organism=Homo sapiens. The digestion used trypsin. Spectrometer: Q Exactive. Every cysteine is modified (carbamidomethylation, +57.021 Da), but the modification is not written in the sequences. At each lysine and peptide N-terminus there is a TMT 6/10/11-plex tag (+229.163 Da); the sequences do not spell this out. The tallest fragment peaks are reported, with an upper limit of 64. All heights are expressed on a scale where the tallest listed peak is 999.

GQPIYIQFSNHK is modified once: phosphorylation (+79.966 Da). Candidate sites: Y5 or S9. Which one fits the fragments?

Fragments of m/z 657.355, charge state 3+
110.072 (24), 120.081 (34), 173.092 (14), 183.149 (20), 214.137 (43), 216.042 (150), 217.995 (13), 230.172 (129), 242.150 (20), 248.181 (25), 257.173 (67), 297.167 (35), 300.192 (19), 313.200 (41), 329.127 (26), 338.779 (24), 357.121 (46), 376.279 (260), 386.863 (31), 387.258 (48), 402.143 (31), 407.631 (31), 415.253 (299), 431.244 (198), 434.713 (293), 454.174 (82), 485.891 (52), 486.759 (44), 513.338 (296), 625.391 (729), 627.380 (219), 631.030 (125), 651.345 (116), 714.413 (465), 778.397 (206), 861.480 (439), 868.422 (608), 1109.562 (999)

The site of modification is Y5; the peptide is GQPIY(ph)IQFSNHK. The site that agrees with y4 at 714.413, b5 at 868.422 and b7 at 1109.562 is Y5 and not S9.

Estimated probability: 0.90
Marked peaks: 1109.562 (b7), 625.391 (b4), 868.422 (b5), 714.413 (y4), 861.480 (y5), 415.253 (b2), 513.338 (y2), 376.279 (y1), 627.380 (y3), 778.397 (y10++), 431.244 (y5++), 216.042 (immonium Y(ph)), 230.172 (whole tag), 651.345 (prec-H2O+++), 454.174 (PIY(ph) internal), 257.173 (y2++), 387.258 (a2), 357.121 (IY(ph) internal), 486.759 (y6-NH3++), 120.081 (immonium F), 329.127 (IY(ph)-CO internal), 110.072 (immonium H), 242.150 (IQ internal)